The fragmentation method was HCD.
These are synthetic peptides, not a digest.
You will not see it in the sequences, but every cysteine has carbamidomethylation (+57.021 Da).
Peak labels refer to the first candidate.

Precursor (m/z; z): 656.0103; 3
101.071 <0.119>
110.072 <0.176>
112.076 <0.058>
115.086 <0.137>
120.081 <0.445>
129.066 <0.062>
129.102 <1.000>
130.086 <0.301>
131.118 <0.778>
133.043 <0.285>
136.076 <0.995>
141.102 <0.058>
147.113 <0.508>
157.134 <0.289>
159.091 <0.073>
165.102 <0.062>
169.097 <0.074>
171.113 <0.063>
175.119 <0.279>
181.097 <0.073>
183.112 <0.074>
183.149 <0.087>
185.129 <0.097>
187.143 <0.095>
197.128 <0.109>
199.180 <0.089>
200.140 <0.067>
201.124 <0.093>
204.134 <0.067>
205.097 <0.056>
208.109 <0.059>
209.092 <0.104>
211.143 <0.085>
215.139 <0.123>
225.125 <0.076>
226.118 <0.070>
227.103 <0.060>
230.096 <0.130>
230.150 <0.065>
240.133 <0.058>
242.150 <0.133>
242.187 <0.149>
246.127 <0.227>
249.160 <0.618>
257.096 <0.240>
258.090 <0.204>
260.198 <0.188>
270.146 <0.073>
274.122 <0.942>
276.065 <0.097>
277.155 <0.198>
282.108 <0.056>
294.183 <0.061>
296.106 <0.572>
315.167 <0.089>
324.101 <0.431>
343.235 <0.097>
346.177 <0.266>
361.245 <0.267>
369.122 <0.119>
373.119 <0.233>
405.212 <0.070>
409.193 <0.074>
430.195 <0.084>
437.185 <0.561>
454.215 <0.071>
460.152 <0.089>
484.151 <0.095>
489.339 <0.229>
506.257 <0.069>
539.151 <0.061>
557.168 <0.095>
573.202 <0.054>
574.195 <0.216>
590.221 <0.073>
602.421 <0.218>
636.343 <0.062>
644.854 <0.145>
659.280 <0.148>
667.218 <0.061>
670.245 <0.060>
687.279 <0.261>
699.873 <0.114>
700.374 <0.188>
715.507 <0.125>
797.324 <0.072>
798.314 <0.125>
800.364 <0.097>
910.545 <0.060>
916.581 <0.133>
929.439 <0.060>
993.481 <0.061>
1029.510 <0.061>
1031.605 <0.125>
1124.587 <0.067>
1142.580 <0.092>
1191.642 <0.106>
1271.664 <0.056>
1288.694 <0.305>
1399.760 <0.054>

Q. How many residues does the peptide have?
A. Number of residues: 16.

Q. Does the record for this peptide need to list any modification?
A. No reportable modification.

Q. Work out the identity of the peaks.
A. immonium Q = 101.071, y1-18 = 129.102, y1-17 = 130.086, immonium C(cam) = 133.043, immonium Y = 136.076, y1 = 147.113, y2-18 = 242.187, a2 = 246.127, y2 = 260.198, b2 = 274.122, internal-SNI = 315.167, y3-18 = 343.235, y3 = 361.245, internal-PCD = 373.119, internal-YIQ = 405.212, a3 = 409.193, internal-DSNI = 430.195, b3 = 437.185, internal-PCDS = 460.152, y4 = 489.339, internal-PCDSN = 574.195, y5 = 602.421, y11-17^2+ = 636.343, y11^2+ = 644.854, internal-PCDSNI = 687.279, y12-18^2+ = 699.873, y12-18^2+ isotope = 700.374, y6 = 715.507, y8 = 916.581, y9 = 1031.605, y10 = 1191.642, y11-17 = 1271.664, y11 = 1288.694

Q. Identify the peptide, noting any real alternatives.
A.
  LCYIQPCDSNILKTIK (0.99)

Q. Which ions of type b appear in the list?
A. b2 and b3.